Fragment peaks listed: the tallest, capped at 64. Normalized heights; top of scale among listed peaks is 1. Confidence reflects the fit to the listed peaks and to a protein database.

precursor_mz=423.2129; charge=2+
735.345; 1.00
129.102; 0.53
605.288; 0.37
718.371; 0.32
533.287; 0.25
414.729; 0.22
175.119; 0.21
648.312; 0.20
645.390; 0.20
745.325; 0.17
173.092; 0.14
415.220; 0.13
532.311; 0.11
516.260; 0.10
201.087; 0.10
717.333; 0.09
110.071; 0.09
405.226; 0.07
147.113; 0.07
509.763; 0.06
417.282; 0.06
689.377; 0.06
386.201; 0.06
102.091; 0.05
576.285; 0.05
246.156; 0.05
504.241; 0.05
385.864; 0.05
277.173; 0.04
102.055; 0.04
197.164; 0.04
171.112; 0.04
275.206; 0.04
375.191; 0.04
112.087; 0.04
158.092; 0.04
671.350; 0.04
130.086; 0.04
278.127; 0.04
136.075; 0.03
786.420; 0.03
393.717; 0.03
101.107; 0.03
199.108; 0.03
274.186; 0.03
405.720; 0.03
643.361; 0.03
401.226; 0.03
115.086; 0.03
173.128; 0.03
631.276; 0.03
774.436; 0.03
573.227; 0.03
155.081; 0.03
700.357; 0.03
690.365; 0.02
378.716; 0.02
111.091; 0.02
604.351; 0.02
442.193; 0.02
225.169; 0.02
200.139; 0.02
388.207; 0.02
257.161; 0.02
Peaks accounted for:
m/z 147.113: y1 +K
m/z 415.220: y3 +HM
m/z 516.260: y4 +T
m/z 631.276: y5 +D
m/z 129.102: y1-H2O
m/z 130.086: y1-NH3
m/z 101.107: immonium K
m/z 110.071: immonium H
Sequences that fit:
  TLDTHMK, probability 0.90
Calculated mass: 844.4113 Da; Matched intensity: 17%; Bond coverage: 4 of 6; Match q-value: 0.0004; Protein: Two component transcriptional regulator, winged helix family (Amuc_1110, B2UR51); Measured neutral mass: 844.411 Da; Residues the ladder does not order: T1-L2, H5-M6

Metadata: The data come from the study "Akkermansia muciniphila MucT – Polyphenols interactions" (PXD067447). Sample: Akkermansia muciniphila ATCC BAA-835. Sample details: strain: MucT (ATCC BAA-835); material: cells; medium: basal medium; treatment: vehicle control; time: 21 h. The digest was prepared with trypsin. Note that the data were acquired on Orbitrap Exploris 480 with HCD fragmentation.